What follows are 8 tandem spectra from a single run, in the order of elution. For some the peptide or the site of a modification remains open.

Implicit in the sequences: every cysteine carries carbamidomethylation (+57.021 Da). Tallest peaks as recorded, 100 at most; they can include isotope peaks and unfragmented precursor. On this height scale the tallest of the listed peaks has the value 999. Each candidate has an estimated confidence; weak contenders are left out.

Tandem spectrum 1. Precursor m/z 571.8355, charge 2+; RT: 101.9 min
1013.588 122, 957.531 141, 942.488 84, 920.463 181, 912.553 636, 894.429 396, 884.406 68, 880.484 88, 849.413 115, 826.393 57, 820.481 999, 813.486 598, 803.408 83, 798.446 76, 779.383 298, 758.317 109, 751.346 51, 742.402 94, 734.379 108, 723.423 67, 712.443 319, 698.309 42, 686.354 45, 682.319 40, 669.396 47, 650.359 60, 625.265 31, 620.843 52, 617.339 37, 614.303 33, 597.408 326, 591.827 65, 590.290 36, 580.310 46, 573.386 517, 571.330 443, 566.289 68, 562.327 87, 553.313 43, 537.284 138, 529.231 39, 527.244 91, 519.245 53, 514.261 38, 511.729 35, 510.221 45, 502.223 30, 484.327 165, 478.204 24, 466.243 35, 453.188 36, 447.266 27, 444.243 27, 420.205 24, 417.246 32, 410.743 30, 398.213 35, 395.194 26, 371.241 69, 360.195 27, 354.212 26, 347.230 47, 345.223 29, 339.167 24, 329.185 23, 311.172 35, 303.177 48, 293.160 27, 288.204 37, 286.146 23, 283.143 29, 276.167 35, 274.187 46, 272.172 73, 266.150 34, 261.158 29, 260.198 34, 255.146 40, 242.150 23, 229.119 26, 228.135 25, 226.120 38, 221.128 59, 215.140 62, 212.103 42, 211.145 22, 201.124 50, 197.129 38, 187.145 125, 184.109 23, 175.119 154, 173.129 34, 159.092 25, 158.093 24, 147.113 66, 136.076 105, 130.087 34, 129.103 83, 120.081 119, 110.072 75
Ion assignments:
158.093  y_1-NH3+
175.119  y_1+
212.103  b_2-H2O+
255.146  y_2-NH3+
272.172  y_2+
311.172  b_3-H2O+
329.185  b_3+
354.212  y_3-NH3+
371.241  y_3+
484.327  y_4+
527.244  b_5-H2O+
562.327  parent-H2O++
571.330  parent++
597.408  y_5+
712.443  y_6+
813.486  y_7+
912.553  y_8+
1013.588  y_9+
Sequence: QTVTDILVPR isolated at M+1
Assignment confidence: 99%
Elemental formula: C50H88N14O16
Calculated mass: 1140.6503 Da
Cleavages seen: 9 of 9
From protein: Uncharacterized protein (BN1205_030090, V5B672)
Residues whose order the peaks leave open: none

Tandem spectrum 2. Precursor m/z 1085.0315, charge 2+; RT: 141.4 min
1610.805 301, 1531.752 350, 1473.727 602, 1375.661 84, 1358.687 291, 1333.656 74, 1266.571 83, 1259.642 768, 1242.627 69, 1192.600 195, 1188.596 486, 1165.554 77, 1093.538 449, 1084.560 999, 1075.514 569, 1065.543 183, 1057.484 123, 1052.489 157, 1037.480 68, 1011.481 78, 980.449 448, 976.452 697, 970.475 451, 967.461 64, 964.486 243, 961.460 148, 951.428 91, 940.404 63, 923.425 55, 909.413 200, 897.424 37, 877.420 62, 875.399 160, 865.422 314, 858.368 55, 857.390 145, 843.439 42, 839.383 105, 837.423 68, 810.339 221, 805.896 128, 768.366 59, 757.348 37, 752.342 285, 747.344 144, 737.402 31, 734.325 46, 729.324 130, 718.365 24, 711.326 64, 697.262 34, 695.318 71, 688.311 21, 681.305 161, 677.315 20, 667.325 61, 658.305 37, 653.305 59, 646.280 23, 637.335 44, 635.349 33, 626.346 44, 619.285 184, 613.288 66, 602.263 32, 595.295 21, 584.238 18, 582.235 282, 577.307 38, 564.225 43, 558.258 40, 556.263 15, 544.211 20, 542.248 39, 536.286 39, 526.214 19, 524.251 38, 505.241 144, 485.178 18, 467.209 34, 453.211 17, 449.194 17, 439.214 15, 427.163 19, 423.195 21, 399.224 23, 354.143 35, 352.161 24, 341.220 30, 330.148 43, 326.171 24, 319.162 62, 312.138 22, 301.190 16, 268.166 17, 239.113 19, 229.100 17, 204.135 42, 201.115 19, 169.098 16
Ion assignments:
204.135  y_2+
229.100  int PM
239.113  int TH
312.138  int PMT-H2O
319.162  y_3+
326.171  b_3+
330.148  int PMT
352.161  int HDV
354.143  int THD
399.224  int DVAL
453.211  int THDV
467.209  int PMTH
485.178  int MTHD
505.241  y_4+
558.258  b_5+
582.235  int PMTHD
602.263  y_5-NH3+
619.285  y_5+
667.325  a_6+
677.315  b_6-H2O+
681.305  int PMTHDV
695.318  b_6+
729.324  y_6-H2O+
747.344  y_6+
805.896  y_14++
810.339  b_7+
857.390  y_7-H2O+
858.368  y_7-NH3+
875.399  y_7+
909.413  b_8+
961.460  y_17-H2O++
970.475  y_17++
976.452  y_8+
980.449  b_9+
1011.481  b_18++
1065.543  a_10+
1075.514  y_9+
1093.538  b_10+
1188.596  y_10+
1192.600  b_11+
1242.627  y_11-NH3+
1259.642  y_11+
1358.687  y_12+
1473.727  y_13+
1531.752  b_14-H2O+
1610.805  y_14+
Sequence: IDPMTHDVALVTQQNWDGK isolated at M+1
Assignment confidence: 99%
Elemental formula: C94H146N26O31S
Calculated mass: 2167.0368 Da
Cleavages seen: 16 of 18
From protein: Putative thioredoxin (BN1205_038570, B6KPH1)
Residues whose order the peaks leave open: I1-D2, M4-T5

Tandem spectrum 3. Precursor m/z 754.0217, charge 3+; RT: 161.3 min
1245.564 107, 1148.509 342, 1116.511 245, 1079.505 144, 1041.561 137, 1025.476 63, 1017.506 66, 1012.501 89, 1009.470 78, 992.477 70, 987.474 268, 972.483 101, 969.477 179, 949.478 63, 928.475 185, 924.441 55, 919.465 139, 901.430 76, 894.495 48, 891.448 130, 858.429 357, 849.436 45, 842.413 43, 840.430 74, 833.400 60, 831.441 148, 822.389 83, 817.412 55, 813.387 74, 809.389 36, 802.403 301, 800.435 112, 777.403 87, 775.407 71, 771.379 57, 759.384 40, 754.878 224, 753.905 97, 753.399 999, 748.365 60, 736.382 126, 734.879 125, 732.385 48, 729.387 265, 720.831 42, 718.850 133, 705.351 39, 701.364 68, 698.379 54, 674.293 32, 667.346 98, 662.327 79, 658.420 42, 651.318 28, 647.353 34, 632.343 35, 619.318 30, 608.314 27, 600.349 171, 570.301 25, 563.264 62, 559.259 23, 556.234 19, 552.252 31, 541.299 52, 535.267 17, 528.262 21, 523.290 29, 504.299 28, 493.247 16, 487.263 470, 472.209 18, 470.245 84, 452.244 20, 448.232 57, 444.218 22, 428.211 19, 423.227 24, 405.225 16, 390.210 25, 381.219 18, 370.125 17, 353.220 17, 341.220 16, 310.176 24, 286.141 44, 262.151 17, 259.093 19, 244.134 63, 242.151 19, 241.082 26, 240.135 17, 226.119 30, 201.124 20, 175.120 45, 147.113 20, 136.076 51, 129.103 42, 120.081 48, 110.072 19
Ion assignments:
175.120  y_1+
244.134  y_4++
262.151  y_2+
286.141  b_3+
341.220  int GVIA
381.219  b_4-H2O+
390.210  y_3+
452.244  b_5-H2O+
470.245  y_4-NH3+
487.263  y_4+
523.290  b_6-H2O+
541.299  b_6+
600.349  y_5+
729.387  y_6+
840.430  y_7-H2O+
858.429  y_7+
969.477  y_8-H2O+
987.474  y_8+
1116.511  y_9+
1245.564  y_10+
Sequence: EGVIAAMGGDLEEEEELPQSR isolated at M+1
Assignment confidence: 99%
Elemental formula: C93H151N25O38S
Calculated mass: 2258.0373 Da
Cleavages seen: 12 of 20
From protein: Hsp70-Hsp90 organising protein (BN1205_055940, V4Z8C9)
Residues whose order the peaks leave open: E1-V3, I4-A6, M7-L11

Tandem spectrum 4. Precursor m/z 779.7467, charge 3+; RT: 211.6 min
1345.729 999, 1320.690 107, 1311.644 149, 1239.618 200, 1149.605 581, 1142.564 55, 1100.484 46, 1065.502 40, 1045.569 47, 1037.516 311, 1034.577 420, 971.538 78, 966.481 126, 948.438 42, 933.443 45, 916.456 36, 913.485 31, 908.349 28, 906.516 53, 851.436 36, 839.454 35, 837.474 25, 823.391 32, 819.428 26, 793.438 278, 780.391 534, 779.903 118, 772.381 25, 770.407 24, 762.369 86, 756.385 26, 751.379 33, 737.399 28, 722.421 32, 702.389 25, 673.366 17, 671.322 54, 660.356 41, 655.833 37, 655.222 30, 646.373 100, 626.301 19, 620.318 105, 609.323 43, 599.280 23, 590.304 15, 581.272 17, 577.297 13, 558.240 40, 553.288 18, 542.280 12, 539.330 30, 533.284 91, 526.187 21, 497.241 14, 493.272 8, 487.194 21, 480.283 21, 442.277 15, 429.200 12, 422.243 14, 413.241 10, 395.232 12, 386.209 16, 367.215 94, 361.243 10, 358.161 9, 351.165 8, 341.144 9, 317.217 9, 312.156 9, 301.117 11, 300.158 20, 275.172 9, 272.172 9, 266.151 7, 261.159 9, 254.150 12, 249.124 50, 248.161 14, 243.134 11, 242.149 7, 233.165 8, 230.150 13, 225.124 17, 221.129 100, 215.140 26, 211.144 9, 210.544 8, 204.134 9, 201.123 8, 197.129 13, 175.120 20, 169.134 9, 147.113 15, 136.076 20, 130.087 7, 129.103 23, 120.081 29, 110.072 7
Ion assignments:
120.081  immonium F
169.134  int PV-CO
175.120  y_1+
197.129  int PV
215.140  int LT
221.129  a_2+
230.150  int TK
233.165  int IF-CO
242.149  int GAI
249.124  b_2+
261.159  int IF
272.172  y_2+
301.117  int EGN
312.156  int PVN(+0.98)
386.209  y_3+
533.284  y_4+
646.373  y_5+
673.366  y_12++
793.438  y_6+
906.516  y_7+
971.538  y_18-H2O++
1034.577  y_9+
1149.605  y_10+
1345.729  y_12+
Sequence: TFEGNLTTKPVN(+0.98)GAIFIFNPR
Assignment confidence: 85%
Elemental formula: C108H165N27O31
Calculated mass: 2336.2165 Da
Cleavages seen: 11 of 20
From protein: Pre-mRNA processing splicing factor PRP8 (BN1205_023800, B6KJP5)
Residues whose order the peaks leave open: T1-F2, E3-K9, P10-V11, G13-A14

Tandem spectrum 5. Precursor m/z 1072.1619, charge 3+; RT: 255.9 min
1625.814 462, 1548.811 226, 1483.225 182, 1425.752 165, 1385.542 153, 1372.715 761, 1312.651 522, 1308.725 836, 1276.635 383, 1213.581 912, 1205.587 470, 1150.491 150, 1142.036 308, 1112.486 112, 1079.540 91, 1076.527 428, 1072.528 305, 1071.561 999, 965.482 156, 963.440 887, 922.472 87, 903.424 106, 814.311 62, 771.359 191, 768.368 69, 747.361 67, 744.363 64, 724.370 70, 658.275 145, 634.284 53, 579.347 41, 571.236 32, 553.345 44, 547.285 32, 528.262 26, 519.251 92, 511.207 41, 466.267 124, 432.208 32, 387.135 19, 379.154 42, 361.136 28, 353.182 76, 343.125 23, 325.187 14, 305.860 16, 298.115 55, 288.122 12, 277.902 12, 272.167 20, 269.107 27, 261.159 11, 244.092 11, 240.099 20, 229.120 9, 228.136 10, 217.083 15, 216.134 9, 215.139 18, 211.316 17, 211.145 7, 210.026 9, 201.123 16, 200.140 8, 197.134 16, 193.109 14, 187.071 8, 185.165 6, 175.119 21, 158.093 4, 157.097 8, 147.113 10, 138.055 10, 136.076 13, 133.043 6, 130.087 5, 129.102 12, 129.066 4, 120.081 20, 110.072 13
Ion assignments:
110.072  immonium H
129.102  int GV-CO
157.097  int GV
158.093  y_1-NH3+
175.119  y_1+
187.071  int EG
201.123  int IS
217.083  b_2+
229.120  int VE
244.092  int GEG
343.125  b_4-H2O+
361.136  b_4+
519.251  y_4+
571.236  b_6-H2O+
634.284  y_5+
747.361  y_6+
814.311  b_9-H2O+
963.440  y_8+
1076.527  y_9+
1142.036  y_21++
1213.581  y_10+
1312.651  y_11+
1425.752  y_12+
1625.814  y_14+
Sequence: TDSGVEGEGVGEGDDAIAEIVHISEIDESQR isolated at M+1
Assignment confidence: 90%
Elemental formula: C131H209N37O57
Calculated mass: 3212.4593 Da
Cleavages seen: 13 of 30
Residues whose order the peaks leave open: T1-D2, S3-G4, V5-V10, G11-I17, A18-E19, S24-E25, E28-Q30

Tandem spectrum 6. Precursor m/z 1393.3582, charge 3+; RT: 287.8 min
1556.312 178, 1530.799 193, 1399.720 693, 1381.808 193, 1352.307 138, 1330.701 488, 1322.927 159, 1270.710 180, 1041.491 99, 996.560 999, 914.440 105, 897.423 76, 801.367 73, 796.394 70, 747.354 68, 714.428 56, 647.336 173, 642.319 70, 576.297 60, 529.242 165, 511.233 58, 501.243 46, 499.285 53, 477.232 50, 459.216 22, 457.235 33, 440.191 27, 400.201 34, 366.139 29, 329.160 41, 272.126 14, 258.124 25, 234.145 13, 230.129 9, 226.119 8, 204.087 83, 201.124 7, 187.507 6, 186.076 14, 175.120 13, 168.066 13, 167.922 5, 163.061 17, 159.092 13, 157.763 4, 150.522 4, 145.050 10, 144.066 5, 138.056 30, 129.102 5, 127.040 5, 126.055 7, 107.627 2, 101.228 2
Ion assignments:
129.102  y_1-H2O+
159.092  immonium W
234.145  y_2+
272.126  b_3+
329.160  int AAW
400.201  int AAWA
440.191  b_4-H2O+
459.216  y_4-H2O+
477.232  y_4+
501.243  a_5+
511.233  b_5-H2O+
529.242  b_5+
576.297  y_5+
642.319  b_6+
647.336  y_6+
897.423  b_9-NH3+
914.440  b_9+
1330.701  y_12+
Sequence: EAAWAISNAASGGSNAQVEALVECGCIKPLCSLLAVQDSK isolated at M+3
Assignment confidence: 55%

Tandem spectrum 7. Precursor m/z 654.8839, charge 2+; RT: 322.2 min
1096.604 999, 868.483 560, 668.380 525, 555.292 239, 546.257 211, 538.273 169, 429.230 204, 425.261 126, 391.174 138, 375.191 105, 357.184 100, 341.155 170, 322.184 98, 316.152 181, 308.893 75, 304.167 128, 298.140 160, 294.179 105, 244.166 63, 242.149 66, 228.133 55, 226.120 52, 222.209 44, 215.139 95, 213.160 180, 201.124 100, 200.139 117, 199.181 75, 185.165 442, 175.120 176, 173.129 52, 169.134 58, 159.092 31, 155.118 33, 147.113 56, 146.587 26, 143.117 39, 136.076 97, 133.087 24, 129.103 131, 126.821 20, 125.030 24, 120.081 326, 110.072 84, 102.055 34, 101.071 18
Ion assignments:
120.081  immonium F
129.103  y_1-H2O+
147.113  y_1+
159.092  immonium W
173.129  int SI-CO
185.165  a_2+
201.124  int SI
213.160  b_2+
294.179  y_2+
298.140  int LDS-H2O
304.167  int IW(+3.99)
316.152  int LDS
538.273  y_4-NH3+
555.292  y_4+
668.380  y_5+
868.483  y_7+
1096.604  y_9+
Sequence: LVLDSIIW(+3.99)AFK
Assignment confidence: 90%
Elemental formula: C64H101N13O16
Calculated mass: 1307.7489 Da
Cleavages seen: 6 of 10
From protein: Exportin-1 (XPO1, O14980)
Residues whose order the peaks leave open: L1-V2, L3-D4, S5-I6, W8-A9

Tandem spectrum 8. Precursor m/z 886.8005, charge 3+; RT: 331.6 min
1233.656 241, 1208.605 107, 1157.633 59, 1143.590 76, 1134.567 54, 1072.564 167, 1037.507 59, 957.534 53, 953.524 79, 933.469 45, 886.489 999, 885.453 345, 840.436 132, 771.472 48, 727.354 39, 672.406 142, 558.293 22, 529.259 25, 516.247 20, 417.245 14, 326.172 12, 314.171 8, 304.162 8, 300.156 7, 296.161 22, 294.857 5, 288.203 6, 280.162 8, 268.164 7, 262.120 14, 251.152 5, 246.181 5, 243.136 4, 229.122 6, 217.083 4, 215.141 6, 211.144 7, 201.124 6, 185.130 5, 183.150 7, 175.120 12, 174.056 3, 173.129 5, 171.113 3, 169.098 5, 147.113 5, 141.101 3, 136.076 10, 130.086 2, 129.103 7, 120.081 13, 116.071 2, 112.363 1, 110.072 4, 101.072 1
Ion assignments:
110.072  immonium H
120.081  immonium F
173.129  int SI-CO
175.120  y_1+
185.130  int AL
201.124  int SI
300.156  int IAD
672.406  y_6+
727.354  b_8+
771.472  y_7+
840.436  b_9+
953.524  b_10+
957.534  y_9+
1072.564  y_10+
1143.590  y_11+
1208.605  b_13-H2O+
Sequence: HGAGVFSALIADSISSADADVPSLLSR isolated at M+2
Assignment confidence: 90%
Elemental formula: C115H186N32O40
Calculated mass: 2655.3504 Da
Cleavages seen: 9 of 26
From protein: MORN repeat-containing protein (BN1205_010980, V5B1M5)
Residues whose order the peaks leave open: H1-A8, A11-S16, A19-D20, P22-S26

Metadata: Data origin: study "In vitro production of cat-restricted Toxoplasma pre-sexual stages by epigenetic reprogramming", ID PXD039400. Organisms in this study: Homo sapiens and Toxoplasma gondii RH. Digestion: trypsin. Measurements were performed with Q Exactive HF as the instrument.